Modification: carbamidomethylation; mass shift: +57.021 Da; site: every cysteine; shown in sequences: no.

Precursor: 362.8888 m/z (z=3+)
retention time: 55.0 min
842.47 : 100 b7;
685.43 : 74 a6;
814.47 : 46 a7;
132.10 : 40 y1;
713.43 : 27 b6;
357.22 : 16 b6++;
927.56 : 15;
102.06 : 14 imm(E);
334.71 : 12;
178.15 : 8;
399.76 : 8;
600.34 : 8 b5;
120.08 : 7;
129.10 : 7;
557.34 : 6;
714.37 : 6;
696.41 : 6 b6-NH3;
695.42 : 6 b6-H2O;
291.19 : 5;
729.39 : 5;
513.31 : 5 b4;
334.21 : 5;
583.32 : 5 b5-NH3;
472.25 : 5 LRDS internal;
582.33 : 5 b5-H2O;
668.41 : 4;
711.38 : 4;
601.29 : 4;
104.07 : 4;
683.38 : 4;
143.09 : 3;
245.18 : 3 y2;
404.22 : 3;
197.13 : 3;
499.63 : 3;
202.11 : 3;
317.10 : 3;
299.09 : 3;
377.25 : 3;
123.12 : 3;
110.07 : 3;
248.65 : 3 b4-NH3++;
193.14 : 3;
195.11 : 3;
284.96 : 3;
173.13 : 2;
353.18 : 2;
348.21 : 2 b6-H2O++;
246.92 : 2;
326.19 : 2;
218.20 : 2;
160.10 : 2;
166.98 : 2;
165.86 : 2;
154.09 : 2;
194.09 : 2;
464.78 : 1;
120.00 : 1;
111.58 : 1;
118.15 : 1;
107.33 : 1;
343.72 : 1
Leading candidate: KLRDSLELL (high, 98%)
Modifications: none
Chemical formula: C48H87N13O15
Calculated monoisotopic mass: 1085.6445 Da
Precursor mass error: +0.1 ppm
Cleavages seen: 5 of 8
Protein: Probable ATP-dependent RNA helicase DDX56 (DDX56, Q9NY93)
Neutral mass: 1085.645 Da
Order taken from the database: K1-D4

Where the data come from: The peptides were analyzed without enzymatic digestion. Measured on Orbitrap Fusion Lumos.